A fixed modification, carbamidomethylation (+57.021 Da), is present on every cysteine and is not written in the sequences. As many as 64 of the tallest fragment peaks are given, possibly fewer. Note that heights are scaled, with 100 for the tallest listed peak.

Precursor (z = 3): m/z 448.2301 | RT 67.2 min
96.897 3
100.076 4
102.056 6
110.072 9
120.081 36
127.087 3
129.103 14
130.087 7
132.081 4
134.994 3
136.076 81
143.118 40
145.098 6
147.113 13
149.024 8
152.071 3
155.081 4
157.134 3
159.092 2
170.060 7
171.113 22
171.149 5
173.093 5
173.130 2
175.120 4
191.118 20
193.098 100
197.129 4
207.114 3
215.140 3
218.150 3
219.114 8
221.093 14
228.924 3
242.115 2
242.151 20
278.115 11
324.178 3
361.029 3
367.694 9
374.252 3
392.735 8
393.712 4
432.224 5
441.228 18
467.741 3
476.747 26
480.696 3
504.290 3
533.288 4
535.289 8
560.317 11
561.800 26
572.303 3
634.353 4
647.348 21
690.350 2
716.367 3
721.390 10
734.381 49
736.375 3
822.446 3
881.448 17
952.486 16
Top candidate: GYGIAFSSGERAK, 0.99
PTMs: none
Calculated monoisotopic mass: 1341.6677 Da
Backbone bonds with an ion: 10 of 12
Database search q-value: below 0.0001
Residues the ladder does not order: G1-Y2, G9-E10
Annotated peaks:
- 102.056: E immonium
- 120.081: F immonium
- 129.103: y1-H2O
- 130.087: y1-NH3
- 136.076: Y immonium
- 143.118: internal-GI-CO
- 147.113: y1
- 171.113: internal-GI
- 191.118: internal-AF-CO
- 193.098: a2
- 218.150: y2
- 219.114: internal-AF
- 221.093: b2
- 242.151: internal-GIA
- 278.115: b3
- 324.178: y6 2+
- 367.694: y7 2+
- 374.252: y3
- 432.224: y8-H2O 2+
- 441.228: y8 2+
- 467.741: y9-H2O 2+
- 476.747: y9 2+
- 533.288: y10 2+
- 560.317: y5
- 561.800: y11 2+
- 647.348: y6
- 716.367: y7-H2O
- 734.381: y7
- 881.448: y8
- 952.486: y9

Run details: Derived from Mus musculus. The sample: material: primary hepatocytes; genotype: liver-specific Cluh knockout. The peptides come from proteins digested with trypsin. The measurements used Q Exactive as the mass spectrometer and HCD for fragmentation.